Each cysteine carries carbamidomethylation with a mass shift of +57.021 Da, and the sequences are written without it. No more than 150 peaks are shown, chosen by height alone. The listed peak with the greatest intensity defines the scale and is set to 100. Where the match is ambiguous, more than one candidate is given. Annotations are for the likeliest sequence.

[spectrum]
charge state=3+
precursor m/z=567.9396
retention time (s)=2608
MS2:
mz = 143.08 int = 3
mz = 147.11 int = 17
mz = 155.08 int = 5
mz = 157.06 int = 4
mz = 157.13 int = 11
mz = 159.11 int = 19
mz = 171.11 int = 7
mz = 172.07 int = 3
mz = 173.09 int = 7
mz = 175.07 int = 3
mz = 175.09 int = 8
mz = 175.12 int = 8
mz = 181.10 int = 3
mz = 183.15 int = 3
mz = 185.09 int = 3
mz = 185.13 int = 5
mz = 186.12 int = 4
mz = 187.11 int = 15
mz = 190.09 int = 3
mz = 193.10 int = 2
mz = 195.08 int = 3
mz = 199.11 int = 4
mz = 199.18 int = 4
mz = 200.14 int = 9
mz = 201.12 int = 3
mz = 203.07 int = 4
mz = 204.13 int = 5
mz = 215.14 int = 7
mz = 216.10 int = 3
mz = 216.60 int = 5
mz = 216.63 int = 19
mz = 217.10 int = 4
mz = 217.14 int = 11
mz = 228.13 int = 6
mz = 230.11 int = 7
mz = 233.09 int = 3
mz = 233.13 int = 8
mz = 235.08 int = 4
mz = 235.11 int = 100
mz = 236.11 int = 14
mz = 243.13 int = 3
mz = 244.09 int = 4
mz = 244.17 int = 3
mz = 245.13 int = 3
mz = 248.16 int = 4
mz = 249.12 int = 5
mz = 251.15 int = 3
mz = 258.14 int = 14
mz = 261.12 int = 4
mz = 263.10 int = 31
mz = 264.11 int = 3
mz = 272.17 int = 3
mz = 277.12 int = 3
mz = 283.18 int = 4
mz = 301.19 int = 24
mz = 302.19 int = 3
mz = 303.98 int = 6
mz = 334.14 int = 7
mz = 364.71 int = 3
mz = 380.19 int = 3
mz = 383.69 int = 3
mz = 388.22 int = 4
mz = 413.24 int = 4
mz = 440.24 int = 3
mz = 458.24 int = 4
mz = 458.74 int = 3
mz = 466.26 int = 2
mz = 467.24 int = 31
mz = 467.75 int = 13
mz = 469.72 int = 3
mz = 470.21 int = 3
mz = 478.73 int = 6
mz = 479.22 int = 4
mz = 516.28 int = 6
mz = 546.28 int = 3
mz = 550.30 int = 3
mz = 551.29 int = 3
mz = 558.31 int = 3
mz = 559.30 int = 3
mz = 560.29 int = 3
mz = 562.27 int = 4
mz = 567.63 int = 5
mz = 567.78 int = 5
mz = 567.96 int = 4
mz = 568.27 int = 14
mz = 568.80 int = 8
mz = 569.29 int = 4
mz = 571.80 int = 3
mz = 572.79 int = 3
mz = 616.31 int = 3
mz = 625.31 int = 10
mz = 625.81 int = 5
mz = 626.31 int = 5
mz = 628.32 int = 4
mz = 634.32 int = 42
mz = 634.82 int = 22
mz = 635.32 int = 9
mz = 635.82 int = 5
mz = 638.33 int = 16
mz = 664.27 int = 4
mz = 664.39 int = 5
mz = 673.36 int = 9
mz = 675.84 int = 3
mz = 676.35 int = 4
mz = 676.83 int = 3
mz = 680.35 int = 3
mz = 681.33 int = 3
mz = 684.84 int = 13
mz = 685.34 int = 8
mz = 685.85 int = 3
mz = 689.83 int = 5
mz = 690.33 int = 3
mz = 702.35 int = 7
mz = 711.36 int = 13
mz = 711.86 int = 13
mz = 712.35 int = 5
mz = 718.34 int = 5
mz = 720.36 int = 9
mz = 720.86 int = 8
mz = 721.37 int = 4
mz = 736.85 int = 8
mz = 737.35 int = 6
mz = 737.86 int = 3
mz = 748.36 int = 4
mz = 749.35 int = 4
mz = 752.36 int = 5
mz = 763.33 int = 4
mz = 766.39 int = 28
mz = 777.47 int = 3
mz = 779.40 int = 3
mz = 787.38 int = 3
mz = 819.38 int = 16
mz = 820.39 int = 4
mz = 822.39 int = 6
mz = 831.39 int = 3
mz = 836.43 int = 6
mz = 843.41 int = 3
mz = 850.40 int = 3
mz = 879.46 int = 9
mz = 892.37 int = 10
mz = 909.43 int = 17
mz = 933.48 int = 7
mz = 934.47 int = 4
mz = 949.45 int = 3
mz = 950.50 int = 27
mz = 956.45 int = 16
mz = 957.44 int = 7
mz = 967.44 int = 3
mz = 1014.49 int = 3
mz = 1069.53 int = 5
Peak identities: y1 +K at 147.11 | y2 +G at 204.13 | y3 +P at 301.19 | y4 +S at 388.22 | y5 +Q at 516.28 | y7 +SD at 718.34 | y8 +T at 819.38 | y9 +H at 956.45 | y9^2+ at 478.73 | y10 +L at 1069.53 | y12^2+ +PT at 634.32 | y13^2+ +T at 684.84 | y14^2+ +A at 720.36 | b2 +DF at 263.10 | b3 +A at 334.14 | y2-H2O at 186.12 | y2-NH3 at 187.11 | y3-H2O at 283.18 | y9-H2O^2+ at 469.72 | y9-NH3^2+ at 470.21 | y12-H2O^2+ at 625.31 | y13-H2O^2+ at 675.84 | y14-H2O^2+ at 711.36 | a2 at 235.11 | prec-NH3^3+ at 562.27 | PG internal at 155.08 | TP-CO internal at 171.11 | AT internal at 173.09 | SD-CO internal at 175.07 | TP-H2O internal at 181.10 | SP internal at 185.09 | TP internal at 199.11 | SD internal at 203.07 | TL internal at 215.14 | QS internal at 216.10 | DQ internal at 244.09 | LH internal at 251.15 | TPTL internal at 413.24 | PTLHT internal at 550.30 | a2 isotope at 236.11 | b2 isotope at 264.11 | y3 isotope at 302.19 | y12-H2O^2+ isotope at 625.81 | y12-H2O^2+ 2nd isotope at 626.31 | y12^2+ isotope at 634.82 | y12^2+ 2nd isotope at 635.32 | y12^2+ 3rd isotope at 635.82 | y14-H2O^2+ isotope at 711.86 | y14-H2O^2+ 2nd isotope at 712.35 | y14^2+ isotope at 720.86
Putative peptide: DFATPTLHTSDQSPGK (0.99)
Mods: none | Chemical formula: C73H112N20O27 | Precursor error: -2.1 ppm | Matched intensity: 46% | Cleavages seen: 12 of 15 | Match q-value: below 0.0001 | Taxon: Bos taurus
Further peaks fit a co-eluting peptide: SVAIQSQFTR (2+), giving y1 at 175.12 | b3 at 258.14 | y4 at 551.29 | y5 at 638.33 | y6 at 766.39 | y7 at 879.46 | y8 at 950.50

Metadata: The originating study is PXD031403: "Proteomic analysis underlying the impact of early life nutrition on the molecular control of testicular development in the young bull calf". The biological material was derived from Bos taurus. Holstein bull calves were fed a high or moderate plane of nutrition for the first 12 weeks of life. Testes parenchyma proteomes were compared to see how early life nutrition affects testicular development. Sample conditions: material: testes parenchyma. Enzyme used for proteolysis: trypsin. Instrument = Q Exactive; fragmentation = HCD.